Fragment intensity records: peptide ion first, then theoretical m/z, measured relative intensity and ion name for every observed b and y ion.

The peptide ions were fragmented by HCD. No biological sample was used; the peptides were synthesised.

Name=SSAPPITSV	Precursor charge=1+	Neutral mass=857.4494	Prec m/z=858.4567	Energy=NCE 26
|Product m/z|Rel. Int.|annotation|
|:-:|:-:|:-:|
|246.108|1|b3|
|306.166|1|y3|
|343.161|3|b4|
|440.214|2|b5|
|516.303|4|y5|
|553.298|12|b6|
|613.356|100|y6|
|654.346|17|b7|
|684.393|8|y7|
|741.378|5|b8|
$$$$

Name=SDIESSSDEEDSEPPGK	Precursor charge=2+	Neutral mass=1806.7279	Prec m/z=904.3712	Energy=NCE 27
|Product m/z|Rel. Int.|annotation|
|:-:|:-:|:-:|
|147.113|1|y1|
|203.066|2|b2|
|204.134|2|y2|
|301.187|11|y3|
|316.150|16|b3|
|398.240|100|y4|
|445.193|12|b4|
|527.282|2|y5|
|532.225|5|b5|
|614.314|5|y6|
|619.257|2|b6|
|638.762|1|y12(2+)|
|729.341|6|y7|
|746.800|2|y14(2+)|
|803.342|4|y15(2+)|
|821.316|2|b8|
|858.384|7|y8|
|950.359|2|b9|
|987.427|7|y9|
|1079.401|1|b10|
|1102.453|11|y10|
|1189.485|17|y11|
|1194.428|2|b11|
|1276.518|19|y12|
|1281.460|2|b12|
|1363.550|33|y13|
|1410.503|7|b13|
|1492.592|11|y14|
$$$$

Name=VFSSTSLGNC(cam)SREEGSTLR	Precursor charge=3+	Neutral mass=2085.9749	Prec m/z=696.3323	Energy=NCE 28
|Product m/z|Rel. Int.|annotation|
|:-:|:-:|:-:|
|175.119|2|y1|
|247.144|23|b2|
|334.176|5|b3|
|421.208|1|b4|
|533.304|2|y5|
|597.780|2|y10(2+)|
|654.802|3|y11(2+)|
|683.312|24|y12(2+)|
|739.854|15|y13(2+)|
|783.370|28|y14(2+)|
|833.894|36|y15(2+)|
|877.410|25|y16(2+)|
|920.926|100|y17(2+)|
|994.461|13|y18(2+)|
$$$$

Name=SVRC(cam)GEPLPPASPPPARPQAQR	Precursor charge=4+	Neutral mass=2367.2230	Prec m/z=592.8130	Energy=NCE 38
|Product m/z|Rel. Int.|annotation|
|:-:|:-:|:-:|
|175.119|22|y1|
|373.212|9|y10(3+)|
|393.682|19|b7(2+)|
|458.253|26|y13(3+)|
|462.262|9|y8(2+)|
|490.604|35|y14(3+)|
|502.273|18|y4|
|510.789|16|y9(2+)|
|559.315|54|y10(2+)|
|599.326|11|y5|
|602.831|42|y11(2+)|
|638.349|43|y12(2+)|
|686.876|100|y13(2+)|
|689.304|40|b6|
|735.402|55|y14(2+)|
|786.356|9|b7|
|899.440|39|b8|
$$$$

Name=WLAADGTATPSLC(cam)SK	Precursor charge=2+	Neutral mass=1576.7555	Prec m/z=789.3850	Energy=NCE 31
|Product m/z|Rel. Int.|annotation|
|:-:|:-:|:-:|
|147.113|2|y1|
|234.145|6|y2|
|300.171|56|b2|
|371.208|32|b3|
|394.175|22|y3|
|442.245|4|b4|
|507.260|9|y4|
|511.253|2|y10(2+)|
|557.272|4|b5|
|594.292|5|y5|
|604.285|1|y12(2+)|
|614.293|1|b6|
|691.344|100|y6|
|696.345|1|y14(2+)|
|715.341|1|b7|
|786.378|1|b8|
|792.392|27|y7|
|863.429|24|y8|
|887.426|1|b9|
|964.477|10|y9|
|1021.498|35|y10|
|1136.525|26|y11|
|1207.562|26|y12|
|1278.599|50|y13|
|1391.683|5|y14|
$$$$

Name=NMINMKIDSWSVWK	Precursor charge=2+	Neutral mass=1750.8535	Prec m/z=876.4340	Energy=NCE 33
|Product m/z|Rel. Int.|annotation|
|:-:|:-:|:-:|
|147.113|37|y1|
|246.091|100|b2|
|333.192|88|y2|
|359.175|50|b3|
|432.261|8|y3|
|473.218|17|b4|
|519.293|15|y4|
|574.809|7|y9(2+)|
|697.350|16|y11(2+)|
|792.404|21|y6|
|845.437|19|b7|
|907.431|23|y7|
|1020.515|33|y8|
|1148.610|17|y9|
|1279.650|21|y10|
|1320.608|7|b11|
|1393.693|29|y11|
|1506.777|16|y12|
$$$$

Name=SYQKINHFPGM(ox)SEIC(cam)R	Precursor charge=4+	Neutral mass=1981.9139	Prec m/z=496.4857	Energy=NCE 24
|Product m/z|Rel. Int.|annotation|
|:-:|:-:|:-:|
|175.119|9|y1|
|224.620|3|y3(2+)|
|251.103|8|b2|
|332.658|5|y5(2+)|
|335.150|33|y2|
|379.161|3|b3|
|391.533|6|b10(3+)|
|436.225|3|b7(2+)|
|440.545|10|b11(3+)|
|448.234|100|y3|
|483.213|8|y8(2+)|
|509.759|8|b8(2+)|
|577.276|14|y4|
|578.280|13|y14(3+)|
|586.796|79|b10(2+)|
|660.314|25|b11(2+)|
|664.308|31|y5|
|703.830|20|b12(2+)|
|768.351|13|b13(2+)|
|871.442|3|b7|
|1018.510|3|b8|
$$$$